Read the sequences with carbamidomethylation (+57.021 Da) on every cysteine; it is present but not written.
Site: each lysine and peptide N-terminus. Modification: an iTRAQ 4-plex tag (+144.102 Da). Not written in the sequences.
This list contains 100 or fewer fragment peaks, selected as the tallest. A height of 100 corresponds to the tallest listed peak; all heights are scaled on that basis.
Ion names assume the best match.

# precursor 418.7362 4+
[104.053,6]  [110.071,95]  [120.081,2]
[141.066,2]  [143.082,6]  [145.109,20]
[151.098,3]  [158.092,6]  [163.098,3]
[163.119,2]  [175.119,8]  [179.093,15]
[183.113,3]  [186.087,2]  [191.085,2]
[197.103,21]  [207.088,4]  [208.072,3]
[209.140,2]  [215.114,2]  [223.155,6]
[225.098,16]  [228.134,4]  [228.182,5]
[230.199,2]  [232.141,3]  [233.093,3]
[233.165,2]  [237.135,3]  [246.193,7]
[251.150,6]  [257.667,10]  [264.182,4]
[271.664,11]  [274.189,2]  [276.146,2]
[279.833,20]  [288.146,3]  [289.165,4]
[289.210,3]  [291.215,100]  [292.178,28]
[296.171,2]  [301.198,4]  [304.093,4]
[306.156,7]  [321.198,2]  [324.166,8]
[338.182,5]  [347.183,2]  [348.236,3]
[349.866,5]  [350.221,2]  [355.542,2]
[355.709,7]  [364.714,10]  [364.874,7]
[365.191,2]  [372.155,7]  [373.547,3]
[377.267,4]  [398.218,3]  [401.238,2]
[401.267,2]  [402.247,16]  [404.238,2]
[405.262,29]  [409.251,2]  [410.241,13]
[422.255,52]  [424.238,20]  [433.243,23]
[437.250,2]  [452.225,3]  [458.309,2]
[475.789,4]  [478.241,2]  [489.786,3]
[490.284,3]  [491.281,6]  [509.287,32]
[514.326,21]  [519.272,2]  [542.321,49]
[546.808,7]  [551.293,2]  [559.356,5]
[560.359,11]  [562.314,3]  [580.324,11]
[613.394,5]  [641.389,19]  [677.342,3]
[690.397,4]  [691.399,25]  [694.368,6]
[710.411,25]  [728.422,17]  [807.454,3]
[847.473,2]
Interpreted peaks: 291.215 y1 | 422.255 y2 | 509.287 y3 | 580.324 y4 | 694.368 y5 | 807.454 y6 | 292.178 b1 | 405.262 b2 | 542.321 b3 | 271.664 b3²⁺ | 641.389 b4 | 321.198 b4²⁺ | 728.422 b5 | 364.714 b5²⁺ | 433.243 b6²⁺ | 289.165 b6³⁺ | 489.786 b7²⁺ | 546.808 b8²⁺ | 364.874 b8³⁺ | 274.189 y1-NH3 | 491.281 y3-H2O | 562.314 y4-H2O | 677.342 y5-NH3 | 710.411 b5-H2O | 355.709 b5-H2O²⁺ | 847.473 b6-H2O | 424.238 b6-H2O²⁺ | 264.182 a1 | 377.267 a2 | 514.326 a3 | 613.394 a4 | 158.092 int. NA-CO | 186.087 int. NA | 197.103 int. SH-CO | 207.088 int. SH-H2O | 209.140 int. HV-CO | 223.155 int. IH-CO | 225.098 int. SH | 228.134 int. LN | 237.135 int. HV | 251.150 int. IH | 306.156 int. HVS-H2O | 324.166 int. HVS | 338.182 int. SHL | 350.221 int. IHV | 365.191 int. HLN | 437.250 int. IHVS | 452.225 int. SHLN | 104.053 Imm-M | 110.071 Imm-H | 120.081 Imm-F | 145.109 cleaved tag | 490.284 b7²⁺+i
Best match: FIHVSHLNASMK
Certainty: 99%
Molecular formula: C70[13C]6H122N20[15N]2O18S; Theoretical neutral mass: 1670.9170 Da; Precursor mass error: -0.8 ppm; Residues whose order the peaks leave open: none

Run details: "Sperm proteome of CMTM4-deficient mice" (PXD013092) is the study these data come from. Biological source: Mus musculus. Enzymatic digestion was performed using trypsin. Measured on Q Exactive.